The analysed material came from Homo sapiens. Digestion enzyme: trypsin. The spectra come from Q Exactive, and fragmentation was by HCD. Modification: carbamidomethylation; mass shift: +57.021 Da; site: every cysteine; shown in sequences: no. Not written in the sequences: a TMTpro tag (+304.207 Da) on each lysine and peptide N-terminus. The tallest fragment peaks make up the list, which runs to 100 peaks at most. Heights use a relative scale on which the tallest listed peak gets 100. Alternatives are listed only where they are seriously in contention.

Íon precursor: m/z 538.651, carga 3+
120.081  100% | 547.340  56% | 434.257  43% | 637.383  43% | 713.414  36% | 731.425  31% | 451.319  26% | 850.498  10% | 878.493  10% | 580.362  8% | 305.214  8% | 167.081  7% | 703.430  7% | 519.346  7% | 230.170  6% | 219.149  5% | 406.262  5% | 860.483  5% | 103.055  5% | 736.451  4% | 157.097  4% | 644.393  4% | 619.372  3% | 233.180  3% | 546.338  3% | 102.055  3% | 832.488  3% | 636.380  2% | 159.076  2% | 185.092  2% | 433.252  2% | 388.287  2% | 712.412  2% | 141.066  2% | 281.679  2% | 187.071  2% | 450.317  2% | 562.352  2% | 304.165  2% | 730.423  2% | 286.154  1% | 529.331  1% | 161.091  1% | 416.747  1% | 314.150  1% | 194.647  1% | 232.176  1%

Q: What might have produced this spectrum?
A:
#1 ELPSFVGEK | 0.99

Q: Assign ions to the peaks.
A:
imm(E) 102.055
imm(F) 120.081
internal VG 157.097
internal GE-CO 159.076
internal PS-H2O 167.081
internal PS 185.092
internal GE 187.071
y2-H2O(2+) 281.679
internal FVG 304.165
tag ion 305.214
a1 406.262
b1 434.257
y1 451.319
a2 519.346
b2-H2O 529.331
b2 547.340
y2-H2O 562.352
y2 580.362
y3-H2O 619.372
y3 637.383
b3 644.393
a4 703.430
b4-H2O 713.414
b4 731.425
y4 736.451
a5 850.498
b5-H2O 860.483
b5 878.493